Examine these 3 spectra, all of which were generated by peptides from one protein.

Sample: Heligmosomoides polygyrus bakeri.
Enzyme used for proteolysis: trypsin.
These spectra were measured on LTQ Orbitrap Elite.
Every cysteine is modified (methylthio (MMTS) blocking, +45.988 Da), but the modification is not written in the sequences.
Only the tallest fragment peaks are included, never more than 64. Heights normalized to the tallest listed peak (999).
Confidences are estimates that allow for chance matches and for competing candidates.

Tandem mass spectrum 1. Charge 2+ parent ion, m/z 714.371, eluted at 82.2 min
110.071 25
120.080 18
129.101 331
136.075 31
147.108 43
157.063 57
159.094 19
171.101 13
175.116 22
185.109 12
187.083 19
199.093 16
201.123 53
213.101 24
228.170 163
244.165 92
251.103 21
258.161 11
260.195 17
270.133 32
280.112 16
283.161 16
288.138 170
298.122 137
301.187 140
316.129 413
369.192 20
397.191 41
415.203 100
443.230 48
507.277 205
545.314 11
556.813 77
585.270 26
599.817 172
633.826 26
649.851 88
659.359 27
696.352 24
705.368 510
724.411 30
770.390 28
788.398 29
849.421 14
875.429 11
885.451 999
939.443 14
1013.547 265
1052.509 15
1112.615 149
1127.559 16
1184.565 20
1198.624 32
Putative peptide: EWVKPENMLGPK, 0.99
Peak labels: 129.101 = y1-H2O | 159.094 = imm(W) | 228.170 = int VK | 244.165 = y2 | 288.138 = a2 | 298.122 = b2-H2O | 301.187 = y3 | 316.129 = b2 | 397.191 = b3-H2O | 415.203 = b3 | 443.230 = y8²⁺ | 507.277 = y9²⁺ | 545.314 = y5 | 556.813 = y10²⁺ | 585.270 = int PENML | 649.851 = y11²⁺ | 659.359 = y6 | 705.368 = precursor-H2O²⁺ | 770.390 = y7-H2O | 788.398 = y7 | 885.451 = y8 | 1013.547 = y9 | 1112.615 = y10 | 1127.559 = b9

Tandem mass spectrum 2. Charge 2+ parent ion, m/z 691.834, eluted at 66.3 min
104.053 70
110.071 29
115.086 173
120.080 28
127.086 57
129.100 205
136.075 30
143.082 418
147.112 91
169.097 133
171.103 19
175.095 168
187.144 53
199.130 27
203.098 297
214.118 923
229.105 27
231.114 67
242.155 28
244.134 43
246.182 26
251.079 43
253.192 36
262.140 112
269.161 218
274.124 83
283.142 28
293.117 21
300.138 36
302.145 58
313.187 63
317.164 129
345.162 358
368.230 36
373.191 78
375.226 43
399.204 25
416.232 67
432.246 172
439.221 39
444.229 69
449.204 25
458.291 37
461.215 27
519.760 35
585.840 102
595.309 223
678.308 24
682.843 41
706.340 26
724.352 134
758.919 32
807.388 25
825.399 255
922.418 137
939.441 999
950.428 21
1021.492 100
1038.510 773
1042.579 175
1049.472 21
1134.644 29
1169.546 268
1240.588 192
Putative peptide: AAAMVNTEYGLDK, 0.99
Peak labels: 104.053 = imm(M) | 115.086 = a2 | 136.075 = imm(Y) | 143.082 = b2 | 147.112 = y1 | 214.118 = b3 | 231.114 = int MV | 262.140 = y2 | 274.124 = int AAM | 317.164 = a4 | 345.162 = b4 | 373.191 = int AAMV | 375.226 = y3 | 416.232 = a5 | 432.246 = y4 | 444.229 = b5 | 449.204 = int YGLD | 461.215 = y8-H2O²⁺ | 519.760 = y9²⁺ | 595.309 = y5 | 706.340 = y6-H2O | 724.352 = y6 | 807.388 = y7-H2O | 825.399 = y7 | 922.418 = y8-NH3 | 939.441 = y8 | 1021.492 = y9-NH3 | 1038.510 = y9 | 1169.546 = y10 | 1240.588 = y11

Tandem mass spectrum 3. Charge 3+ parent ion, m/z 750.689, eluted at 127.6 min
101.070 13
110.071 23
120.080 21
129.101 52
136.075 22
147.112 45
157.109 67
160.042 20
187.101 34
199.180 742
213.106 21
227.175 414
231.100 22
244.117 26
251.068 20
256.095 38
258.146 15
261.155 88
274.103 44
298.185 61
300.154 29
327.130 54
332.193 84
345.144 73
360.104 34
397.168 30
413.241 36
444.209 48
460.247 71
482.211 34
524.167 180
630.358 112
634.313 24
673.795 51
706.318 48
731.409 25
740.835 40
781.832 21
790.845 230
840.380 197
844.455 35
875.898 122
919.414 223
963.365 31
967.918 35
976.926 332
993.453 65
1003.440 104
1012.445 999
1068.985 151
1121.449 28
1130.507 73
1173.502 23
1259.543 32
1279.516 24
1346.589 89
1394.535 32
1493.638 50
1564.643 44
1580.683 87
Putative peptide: LLADSAVSFSEHCVDGIQANK, 0.99
Peak labels: 101.070 = imm(Q) | 110.071 = imm(H) | 120.080 = imm(F) | 129.101 = y1-H2O | 147.112 = y1 | 199.180 = a2 | 227.175 = b2 | 256.095 = int ADS-H2O | 258.146 = int SAV | 261.155 = y2 | 274.103 = int ADS | 300.154 = int LAD | 332.193 = y3 | 413.241 = b4 | 460.247 = y4 | 630.358 = y6 | 673.795 = y12²⁺ | 781.832 = y14-H2O²⁺ | 790.845 = y14²⁺ | 840.380 = y15²⁺ | 844.455 = y8 | 875.898 = y16²⁺ | 919.414 = y17²⁺ | 967.918 = y18-H2O²⁺ | 976.926 = y18²⁺ | 993.453 = y9 | 1003.440 = y19-H2O²⁺ | 1012.445 = y19²⁺ | 1068.985 = y20²⁺ | 1130.507 = y10 | 1259.543 = y11 | 1346.589 = y12 | 1493.638 = y13 | 1580.683 = y14

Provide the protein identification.
fumarate hydratase (HPBE_LOCUS767, A0A183F3M4).

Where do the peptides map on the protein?
AAAMVNTEYGLDK (72-84), LLADSAVSFSEHCVDGIQANK (392-412), EWVKPENMLGPK (459-470).

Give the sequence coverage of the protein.
Coverage: 46 of 470 residues, 10%.